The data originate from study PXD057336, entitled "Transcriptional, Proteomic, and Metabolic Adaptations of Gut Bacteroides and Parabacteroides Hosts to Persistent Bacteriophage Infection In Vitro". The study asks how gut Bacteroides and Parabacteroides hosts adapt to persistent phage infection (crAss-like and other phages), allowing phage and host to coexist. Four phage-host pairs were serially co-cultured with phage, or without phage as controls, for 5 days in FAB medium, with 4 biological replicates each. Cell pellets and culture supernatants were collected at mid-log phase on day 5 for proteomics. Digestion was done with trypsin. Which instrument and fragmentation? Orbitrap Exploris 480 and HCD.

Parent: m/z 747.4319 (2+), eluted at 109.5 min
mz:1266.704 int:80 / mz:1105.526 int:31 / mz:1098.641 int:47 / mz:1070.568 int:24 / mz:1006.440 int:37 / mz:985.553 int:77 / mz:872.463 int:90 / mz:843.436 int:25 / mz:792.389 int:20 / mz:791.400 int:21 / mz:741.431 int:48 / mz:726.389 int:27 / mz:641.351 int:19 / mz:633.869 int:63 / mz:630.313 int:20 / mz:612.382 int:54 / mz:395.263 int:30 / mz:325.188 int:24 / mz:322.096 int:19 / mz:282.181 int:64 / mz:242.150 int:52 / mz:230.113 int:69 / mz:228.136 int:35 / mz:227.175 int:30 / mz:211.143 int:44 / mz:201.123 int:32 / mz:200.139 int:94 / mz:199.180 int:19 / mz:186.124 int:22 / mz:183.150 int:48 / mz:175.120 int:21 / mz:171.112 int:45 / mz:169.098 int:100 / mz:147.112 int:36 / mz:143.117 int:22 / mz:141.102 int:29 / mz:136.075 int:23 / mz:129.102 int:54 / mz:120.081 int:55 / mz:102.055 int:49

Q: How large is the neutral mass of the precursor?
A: 1492.849 Da, where the mass equals 2 times (m/z − 1.00728).

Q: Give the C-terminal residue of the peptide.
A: Arginine, i.e. R.

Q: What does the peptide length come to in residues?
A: 14 residues long.

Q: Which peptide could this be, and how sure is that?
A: NIPAIIMEPLLGGR - confident, 99%

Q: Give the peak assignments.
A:
102.055	E immonium
175.120	y1
200.139	a2
228.136	b2
282.181	int. IPA
325.188	b3
612.382	y6
633.869	y12(2+)
741.431	y7
872.463	y8
985.553	y9
1098.641	y10

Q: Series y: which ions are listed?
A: y1, y6, y7, y8, y9, y10 and y12.

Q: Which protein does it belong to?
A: Putative oxidoreductase/MSMEI_2347 (BILFYP9_02372, A0A6N2V6D0, Bacteroides intestinalis), residues 266 to 279 (not unique: other genes encoding it, 5).

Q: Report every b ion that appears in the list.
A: b2 and b3.